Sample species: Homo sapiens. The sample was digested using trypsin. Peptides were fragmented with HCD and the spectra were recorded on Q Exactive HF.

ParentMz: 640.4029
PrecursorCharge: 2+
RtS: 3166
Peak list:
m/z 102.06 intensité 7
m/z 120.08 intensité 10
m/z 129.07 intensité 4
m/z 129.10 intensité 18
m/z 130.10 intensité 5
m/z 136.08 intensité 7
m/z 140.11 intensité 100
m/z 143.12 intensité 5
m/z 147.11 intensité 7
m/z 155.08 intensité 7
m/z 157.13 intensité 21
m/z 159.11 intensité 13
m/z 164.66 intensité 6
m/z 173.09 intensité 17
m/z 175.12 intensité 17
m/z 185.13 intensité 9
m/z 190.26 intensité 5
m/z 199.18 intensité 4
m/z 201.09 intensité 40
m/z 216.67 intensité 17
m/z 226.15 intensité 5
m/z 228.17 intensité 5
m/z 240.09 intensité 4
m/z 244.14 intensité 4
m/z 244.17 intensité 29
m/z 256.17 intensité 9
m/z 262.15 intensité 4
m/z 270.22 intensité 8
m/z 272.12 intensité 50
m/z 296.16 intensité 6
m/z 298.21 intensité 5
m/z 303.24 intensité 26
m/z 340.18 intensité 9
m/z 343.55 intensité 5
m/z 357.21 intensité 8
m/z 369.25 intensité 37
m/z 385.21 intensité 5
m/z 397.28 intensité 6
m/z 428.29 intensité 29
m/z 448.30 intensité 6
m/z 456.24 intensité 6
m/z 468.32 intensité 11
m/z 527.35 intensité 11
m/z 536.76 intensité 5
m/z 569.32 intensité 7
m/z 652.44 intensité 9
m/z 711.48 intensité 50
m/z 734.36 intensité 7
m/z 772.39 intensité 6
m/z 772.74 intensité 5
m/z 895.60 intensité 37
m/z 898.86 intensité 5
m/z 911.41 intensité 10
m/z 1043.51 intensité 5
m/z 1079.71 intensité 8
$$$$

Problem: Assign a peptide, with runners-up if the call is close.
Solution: AEAIK[Propionyl]ALVK[Propionyl]PK
Estimated confidence: 90%

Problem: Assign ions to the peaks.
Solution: {"102.06": "imm. E", "129.10": "y1-H2O", "147.11": "y1", "173.09": "a2", "201.09": "b2", "226.15": "y2-H2O", "244.17": "y2", "272.12": "b3", "357.21": "a4", "369.25": "AIK[Propionyl] internal", "385.21": "b4", "428.29": "y3", "448.30": "y7++", "468.32": "K[Propionyl]ALV internal", "527.35": "y4", "569.32": "b5", "711.48": "y6", "895.60": "y7", "1079.71": "y9"}

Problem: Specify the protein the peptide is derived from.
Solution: Large ribosomal subunit protein eL29 (RPL29, P47914), residues 69 to 79.

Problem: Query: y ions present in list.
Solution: y1, y2, y3, y4, y6, y7 and y9.